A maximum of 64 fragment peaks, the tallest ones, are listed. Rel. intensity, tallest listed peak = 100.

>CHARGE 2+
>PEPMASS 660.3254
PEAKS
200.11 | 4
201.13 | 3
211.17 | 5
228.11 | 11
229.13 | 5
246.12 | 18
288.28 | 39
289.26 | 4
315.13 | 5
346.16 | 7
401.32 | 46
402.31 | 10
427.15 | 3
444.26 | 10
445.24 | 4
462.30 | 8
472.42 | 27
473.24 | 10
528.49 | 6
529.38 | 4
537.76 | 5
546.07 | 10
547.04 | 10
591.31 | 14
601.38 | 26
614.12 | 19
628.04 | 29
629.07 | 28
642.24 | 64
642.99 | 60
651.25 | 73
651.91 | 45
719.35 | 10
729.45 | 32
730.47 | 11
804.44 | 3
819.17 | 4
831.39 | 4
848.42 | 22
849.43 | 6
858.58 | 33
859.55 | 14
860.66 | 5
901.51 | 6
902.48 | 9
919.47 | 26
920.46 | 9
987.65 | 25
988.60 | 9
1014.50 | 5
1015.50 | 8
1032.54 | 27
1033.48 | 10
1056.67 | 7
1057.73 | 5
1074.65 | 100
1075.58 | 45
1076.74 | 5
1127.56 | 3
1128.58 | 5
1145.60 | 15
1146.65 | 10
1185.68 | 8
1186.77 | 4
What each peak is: b2-H2O 228.11, b2 246.12, y2 288.28, b3-H2O 315.13, y3 401.32, y3 13C 402.31, b4-H2O 444.26, b4 462.30, y4 472.42, y4 13C 473.24, y9++ 537.76, b5 591.31, y5 601.38, prec-H2O++ 651.25, b6 719.35, y6 729.45, y6 13C 730.47, b7-NH3 831.39, b7 848.42, b7 13C 849.43, y7 858.58, y7 13C 859.55, b8-H2O 901.51, b8-NH3 902.48, b8 919.47, b8 13C 920.46, y8 987.65, y8 13C 988.60, b9-H2O 1014.50, b9-NH3 1015.50, b9 1032.54, b9 13C 1033.48, y9-H2O 1056.67, y9-H2O 13C 1057.73, y9 1074.65, y9 13C 1075.58, b10-H2O 1127.56, b10-NH3 1128.58, b10 1145.60, b10 13C 1146.65
Proposed sequence: [Carbamidomethyl]-STSEEQEALLR
Estimated probability: 0.50

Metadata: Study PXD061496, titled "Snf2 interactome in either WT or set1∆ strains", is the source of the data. The material is from Saccharomyces cerevisiae. Experimental condition: material: Snf2-GFP affinity purification; extract: GFP nanobody pull-down, in-gel trypsin digest. Protein cleavage by trypsin. Which instrument? Orbitrap Fusion. Low-resolution MS/MS; allow 0.5 m/z on fragment masses.